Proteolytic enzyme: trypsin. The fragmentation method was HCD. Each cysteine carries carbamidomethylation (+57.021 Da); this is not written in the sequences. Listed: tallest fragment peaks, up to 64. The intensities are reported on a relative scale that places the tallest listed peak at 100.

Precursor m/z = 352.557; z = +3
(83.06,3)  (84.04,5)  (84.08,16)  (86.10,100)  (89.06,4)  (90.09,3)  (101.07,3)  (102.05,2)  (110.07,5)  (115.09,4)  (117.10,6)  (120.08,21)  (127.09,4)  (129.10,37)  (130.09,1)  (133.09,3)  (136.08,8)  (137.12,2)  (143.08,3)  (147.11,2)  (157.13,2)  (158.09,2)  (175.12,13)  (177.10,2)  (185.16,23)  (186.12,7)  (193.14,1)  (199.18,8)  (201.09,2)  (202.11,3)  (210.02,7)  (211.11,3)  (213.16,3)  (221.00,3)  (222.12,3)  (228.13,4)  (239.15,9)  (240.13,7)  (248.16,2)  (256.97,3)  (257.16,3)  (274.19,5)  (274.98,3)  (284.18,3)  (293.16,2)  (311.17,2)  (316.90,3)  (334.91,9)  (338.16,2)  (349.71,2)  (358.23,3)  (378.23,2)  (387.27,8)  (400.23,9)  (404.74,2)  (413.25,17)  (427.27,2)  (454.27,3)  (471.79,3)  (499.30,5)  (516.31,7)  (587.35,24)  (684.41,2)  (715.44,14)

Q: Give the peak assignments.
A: y1 175.12, y2 274.19, y3 387.27, y4 516.31, y5 587.35, y6 715.44, y6++ 358.23, y8++ 471.79, b2 213.16, y1-NH3 158.09, y2-NH3 257.16, y6-NH3++ 349.71, y7-H2O++ 413.25, a2 185.16, int(AE) 201.09, int(VQ) 228.13, int(VQKA) 427.27, immonium E-H2O 84.04, immonium K-NH3 84.08, immonium L/I 86.10, immonium Q 101.07, immonium E 102.05

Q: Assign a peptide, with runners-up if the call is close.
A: LVQKAELVR (high)

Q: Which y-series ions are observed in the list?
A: y1, y2, y3, y4, y5, y6 and y8.

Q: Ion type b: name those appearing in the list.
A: b2.